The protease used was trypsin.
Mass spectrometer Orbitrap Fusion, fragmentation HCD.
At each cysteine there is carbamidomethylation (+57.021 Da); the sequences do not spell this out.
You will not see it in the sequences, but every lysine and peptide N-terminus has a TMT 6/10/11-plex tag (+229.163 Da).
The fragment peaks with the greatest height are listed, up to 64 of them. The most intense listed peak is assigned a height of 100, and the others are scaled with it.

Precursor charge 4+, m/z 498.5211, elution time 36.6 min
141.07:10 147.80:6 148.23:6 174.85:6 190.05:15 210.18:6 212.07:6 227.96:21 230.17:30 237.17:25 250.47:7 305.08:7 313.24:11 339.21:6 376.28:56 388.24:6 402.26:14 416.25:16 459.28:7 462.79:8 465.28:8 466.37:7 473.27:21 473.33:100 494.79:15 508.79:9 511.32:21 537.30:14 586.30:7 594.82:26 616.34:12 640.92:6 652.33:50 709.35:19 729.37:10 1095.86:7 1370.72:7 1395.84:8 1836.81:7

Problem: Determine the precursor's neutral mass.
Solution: First m/z − 1.00728, then × 4: 1990.055 Da.

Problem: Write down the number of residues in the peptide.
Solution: It has 12 residues.

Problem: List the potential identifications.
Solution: DKENAGDDNTPK [99%]

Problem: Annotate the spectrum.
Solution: 473.33 -> y2; 376.28 -> y1; 652.33 -> b8^2+; 230.17 -> tag ion; 594.82 -> b7^2+; 237.17 -> y2^2+; 473.27 -> b4^2+; 709.35 -> b9^2+; 416.25 -> b3^2+; 537.30 -> b6^2+; 508.79 -> b5^2+; 586.30 -> b7-NH3^2+

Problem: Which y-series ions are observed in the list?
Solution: y1 and y2.